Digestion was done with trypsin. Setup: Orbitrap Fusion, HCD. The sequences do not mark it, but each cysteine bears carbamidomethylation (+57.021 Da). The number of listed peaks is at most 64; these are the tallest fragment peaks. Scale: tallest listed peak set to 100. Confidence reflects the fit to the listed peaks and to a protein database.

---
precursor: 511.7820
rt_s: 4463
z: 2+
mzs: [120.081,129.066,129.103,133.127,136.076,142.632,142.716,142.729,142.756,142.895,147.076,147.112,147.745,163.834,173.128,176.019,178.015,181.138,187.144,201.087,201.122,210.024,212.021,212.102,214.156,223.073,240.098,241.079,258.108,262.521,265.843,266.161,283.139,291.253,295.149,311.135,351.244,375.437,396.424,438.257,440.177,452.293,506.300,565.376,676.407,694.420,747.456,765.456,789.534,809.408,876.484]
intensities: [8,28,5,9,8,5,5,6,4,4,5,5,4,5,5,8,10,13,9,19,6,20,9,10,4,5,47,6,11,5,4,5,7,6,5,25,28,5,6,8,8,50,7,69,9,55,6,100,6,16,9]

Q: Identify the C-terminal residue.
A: R, that is, arginine.

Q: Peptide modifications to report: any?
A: Yes, specifically a heavy SILAC label on R9.

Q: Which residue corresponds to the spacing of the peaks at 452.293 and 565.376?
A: Between the peaks lies a gap of 113.083, matching leucine or isoleucine (L/I), for which the residue mass is 113.084.

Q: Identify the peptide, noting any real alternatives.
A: EQAELTGLR(+6.02) (prob. 99%)

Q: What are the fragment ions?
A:
- 181.138: y(1)
- 201.087: AE internal
- 240.098: b(2)-H2O
- 241.079: b(2)-NH3
- 258.108: b(2)
- 311.135: b(3)-H2O
- 351.244: y(3)
- 438.257: y(8)-H2O++
- 440.177: b(4)-H2O
- 452.293: y(4)
- 565.376: y(5)
- 676.407: y(6)-H2O
- 694.420: y(6)
- 765.456: y(7)
- 876.484: y(8)-NH3

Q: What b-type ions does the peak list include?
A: b2.